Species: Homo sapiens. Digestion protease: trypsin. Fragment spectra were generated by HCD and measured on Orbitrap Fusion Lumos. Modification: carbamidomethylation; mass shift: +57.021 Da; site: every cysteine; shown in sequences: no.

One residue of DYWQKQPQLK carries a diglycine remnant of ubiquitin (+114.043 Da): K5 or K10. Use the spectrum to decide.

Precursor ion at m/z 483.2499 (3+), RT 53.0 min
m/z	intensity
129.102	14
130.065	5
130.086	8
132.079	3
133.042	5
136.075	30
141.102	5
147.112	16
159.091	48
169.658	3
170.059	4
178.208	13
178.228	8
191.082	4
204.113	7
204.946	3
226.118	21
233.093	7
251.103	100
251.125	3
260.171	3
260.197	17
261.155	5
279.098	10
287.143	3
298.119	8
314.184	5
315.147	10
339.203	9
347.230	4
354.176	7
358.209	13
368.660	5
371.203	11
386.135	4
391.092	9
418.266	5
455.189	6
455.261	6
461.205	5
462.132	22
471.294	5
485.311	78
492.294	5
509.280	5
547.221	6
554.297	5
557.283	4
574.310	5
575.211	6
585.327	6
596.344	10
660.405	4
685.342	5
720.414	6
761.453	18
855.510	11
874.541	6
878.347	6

K5 bears the modification, and the peptide is DYWQK[+114.0429]QPQLK. Take y1 at 147.112, y2 at 260.197 and y4 at 485.311: this evidence fits K5 and not K10.

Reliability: 99%
Peak assignments:
- 147.112: y1
- 260.197: y2
- 485.311: y4
- 855.510: y6
- 492.294: y7++
- 585.327: y8++
- 279.098: b2
- 129.102: y1-H2O
- 130.086: y1-NH3
- 596.344: y5-NH3
- 251.103: a2
- 226.118: int(QP)
- 315.147: int(WQ)
- 339.203: int(PQL)
- 354.176: int(QPQ)
- 371.203: int(QK[+114.0429])
- 557.283: int(WQK[+114.0429])
- 685.342: int(WQK[+114.0429]Q)
- 136.075: imm(Y)
- 159.091: imm(W)